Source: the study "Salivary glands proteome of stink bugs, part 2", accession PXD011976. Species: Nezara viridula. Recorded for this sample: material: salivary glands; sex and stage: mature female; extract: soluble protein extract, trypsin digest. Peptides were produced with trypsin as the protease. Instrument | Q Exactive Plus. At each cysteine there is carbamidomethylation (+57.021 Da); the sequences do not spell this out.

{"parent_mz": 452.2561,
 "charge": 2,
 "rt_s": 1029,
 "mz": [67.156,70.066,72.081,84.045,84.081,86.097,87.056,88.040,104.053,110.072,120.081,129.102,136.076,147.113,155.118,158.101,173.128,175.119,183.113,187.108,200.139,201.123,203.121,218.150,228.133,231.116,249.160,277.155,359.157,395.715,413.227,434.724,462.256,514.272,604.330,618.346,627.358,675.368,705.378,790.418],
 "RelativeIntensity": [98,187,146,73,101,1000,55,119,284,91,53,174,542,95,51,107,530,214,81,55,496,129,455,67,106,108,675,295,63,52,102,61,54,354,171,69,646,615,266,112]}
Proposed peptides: {"LYLTTHR": "98%"}
Mods: none; Elemental formula: C41H66N12O11; Theoretical neutral mass: 902.4974 Da; Share of listed intensity explained: 46%; Backbone bonds with an ion: 5 of 6; From protein: Vacuolar protein-sorting-associated protein 36 (NEZAVI_LOCUS8344, A0A9P0HBI9); Protein's organism: Nezara viridula
Fragment assignments:
* 86.097 = immonium L/I
* 110.072 = immonium H
* 136.076 = immonium Y
* 175.119 = y1
* 249.160 = a2
* 277.155 = b2
* 395.715 = y6 2+
* 413.227 = y3
* 514.272 = y4
* 627.358 = y5
* 790.418 = y6